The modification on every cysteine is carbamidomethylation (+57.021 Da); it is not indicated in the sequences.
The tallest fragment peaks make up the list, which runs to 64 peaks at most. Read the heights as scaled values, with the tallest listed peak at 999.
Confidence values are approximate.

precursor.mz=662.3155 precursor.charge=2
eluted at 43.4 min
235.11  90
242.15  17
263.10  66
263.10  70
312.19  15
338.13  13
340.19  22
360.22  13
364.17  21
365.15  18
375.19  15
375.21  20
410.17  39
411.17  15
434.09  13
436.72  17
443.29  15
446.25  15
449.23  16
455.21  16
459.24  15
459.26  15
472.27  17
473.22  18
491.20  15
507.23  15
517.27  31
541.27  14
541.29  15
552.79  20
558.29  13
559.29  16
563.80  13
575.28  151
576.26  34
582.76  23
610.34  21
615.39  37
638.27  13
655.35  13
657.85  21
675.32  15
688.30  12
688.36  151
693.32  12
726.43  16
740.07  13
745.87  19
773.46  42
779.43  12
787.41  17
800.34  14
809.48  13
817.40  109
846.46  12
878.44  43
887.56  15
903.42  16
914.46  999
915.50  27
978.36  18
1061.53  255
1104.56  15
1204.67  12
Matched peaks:
235.11,a2
263.10,b2
340.19,PEI internal
410.17,b3
507.23,b4
575.28,y5
688.36,y6
817.40,y7
914.46,y8
1061.53,y9
Plausible peptides:
  DFFPEIAEAER, 0.99
Mods: none; Precursor error: +1.6 ppm; Bonds covered: 5 of 10; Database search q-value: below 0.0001; From protein: NlpC/P60 family protein (CCNA_03031, A0A0H3CC60); Order not fixed by the main ion series: D1-F2, A7-R11

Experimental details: Sample organism: Caulobacter vibrioides NA1000. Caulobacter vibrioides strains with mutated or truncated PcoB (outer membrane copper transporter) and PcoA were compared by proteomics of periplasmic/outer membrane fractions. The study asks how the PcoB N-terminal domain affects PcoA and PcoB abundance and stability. Experimental condition: strain: NA1000; medium: PYE. Proteins were subjected to digestion with trypsin. Tandem mass spectra were obtained on timsTOF Pro.